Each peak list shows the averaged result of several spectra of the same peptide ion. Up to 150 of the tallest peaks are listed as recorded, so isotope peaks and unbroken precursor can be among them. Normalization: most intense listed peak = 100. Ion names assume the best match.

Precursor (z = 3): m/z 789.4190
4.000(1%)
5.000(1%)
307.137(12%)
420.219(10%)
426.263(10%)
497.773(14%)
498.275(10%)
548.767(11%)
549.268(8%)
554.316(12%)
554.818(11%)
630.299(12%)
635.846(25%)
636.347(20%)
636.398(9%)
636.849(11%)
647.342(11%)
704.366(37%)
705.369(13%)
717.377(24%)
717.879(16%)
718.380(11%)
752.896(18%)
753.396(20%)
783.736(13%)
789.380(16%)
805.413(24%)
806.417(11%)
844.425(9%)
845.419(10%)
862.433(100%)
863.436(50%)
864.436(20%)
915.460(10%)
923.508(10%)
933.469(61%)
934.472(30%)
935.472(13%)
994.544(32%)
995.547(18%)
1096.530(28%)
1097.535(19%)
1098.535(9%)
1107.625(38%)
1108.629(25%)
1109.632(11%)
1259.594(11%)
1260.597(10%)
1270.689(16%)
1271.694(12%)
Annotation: y2 at 307.137 | y3 at 420.219 | y5 at 647.342 | y6 at 704.366 | y7 at 805.413 | y8 at 862.433 | y9 at 933.469 | y10 at 1096.530 | y10++ at 548.767 | y11 at 1259.594 | y11++ at 630.299 | b4 at 426.263 | b6 at 636.398 | b9 at 923.508 | b10 at 994.544 | b10++ at 497.773 | b11 at 1107.625 | b11++ at 554.316 | b12 at 1270.689 | b12++ at 635.846 | b13++ at 717.377 | b14++ at 752.896 | y8-H2O at 844.425 | y9-H2O at 915.460 | parent-NH3+++ at 783.736 | b10++ M+1 at 498.275 | y10++ M+1 at 549.268 | b11++ M+1 at 554.818 | b12++ M+1 at 636.347 | b12++ M+2 at 636.849 | y6 M+1 at 705.369 | b13++ M+1 at 717.879 | b13++ M+2 at 718.380 | b14++ M+1 at 753.396 | y7 M+1 at 806.417 | y8 M+1 at 863.436 | y8 M+2 at 864.436 | y9 M+1 at 934.472 | y9 M+2 at 935.472 | b10 M+1 at 995.547 | y10 M+1 at 1097.535 | y10 M+2 at 1098.535 | b11 M+1 at 1108.629 | b11 M+2 at 1109.632 | y11 M+1 at 1260.597 | b12 M+1 at 1271.694
ID: KSPLPIATDAIYYAGTGNLLC[Carbamidomethyl]K
Confidence in the match: 0.99
Not ruled out: n/a
Theoretical neutral mass: 2365.2352 Da
Backbone bonds with an ion: 13 of 21
Residues whose order the peaks leave open: K1-L4, P5-I6, A7-D9, N18-L19, C21-K22

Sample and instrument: Source organism: Zea mays. The experiment used CID for fragmentation.